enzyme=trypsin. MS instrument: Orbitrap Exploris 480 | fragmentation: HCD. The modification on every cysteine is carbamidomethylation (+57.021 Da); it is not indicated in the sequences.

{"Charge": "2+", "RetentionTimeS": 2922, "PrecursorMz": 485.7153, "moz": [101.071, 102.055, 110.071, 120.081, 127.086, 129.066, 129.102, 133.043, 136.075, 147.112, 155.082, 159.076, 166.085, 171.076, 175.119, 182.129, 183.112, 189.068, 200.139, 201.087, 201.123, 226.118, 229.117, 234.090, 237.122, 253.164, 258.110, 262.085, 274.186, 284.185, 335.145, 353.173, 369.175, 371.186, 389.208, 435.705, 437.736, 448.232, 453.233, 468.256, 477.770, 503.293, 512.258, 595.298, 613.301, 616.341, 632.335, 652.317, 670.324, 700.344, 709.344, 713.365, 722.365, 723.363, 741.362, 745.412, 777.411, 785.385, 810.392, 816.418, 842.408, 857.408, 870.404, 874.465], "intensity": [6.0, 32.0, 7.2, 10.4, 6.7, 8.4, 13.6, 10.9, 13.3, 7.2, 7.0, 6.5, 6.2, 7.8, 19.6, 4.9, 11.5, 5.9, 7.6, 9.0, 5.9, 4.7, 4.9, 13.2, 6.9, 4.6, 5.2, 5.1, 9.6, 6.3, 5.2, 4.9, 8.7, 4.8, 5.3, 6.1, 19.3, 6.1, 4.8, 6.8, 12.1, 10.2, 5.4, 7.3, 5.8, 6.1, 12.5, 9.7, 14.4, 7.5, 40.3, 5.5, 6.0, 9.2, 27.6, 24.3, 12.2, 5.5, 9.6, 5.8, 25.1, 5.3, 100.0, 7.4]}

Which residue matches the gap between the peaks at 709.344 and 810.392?
gap=101.048; residue=threonine (T); residue mass=101.048

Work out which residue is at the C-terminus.
R, that is, arginine.

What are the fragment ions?
y1 = 175.119 | y2 = 335.145 | y3 = 448.232 | y4 = 595.298 | y5 = 652.317 | y6 = 709.344 | y7 = 810.392 | b2 = 262.085 | a1 = 133.043 | a2 = 234.090 | imm. F = 120.081

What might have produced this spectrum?
CTGGFICR
Est. probability: 0.99
Alternatives: nothing close

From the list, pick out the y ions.
y1, y2, y3, y4, y5, y6 and y7.

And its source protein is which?
DNA ligase (ligA, Q1ME47, Rhizobium johnstonii), residues 456 to 463; number of other genes with the same peptide: 1.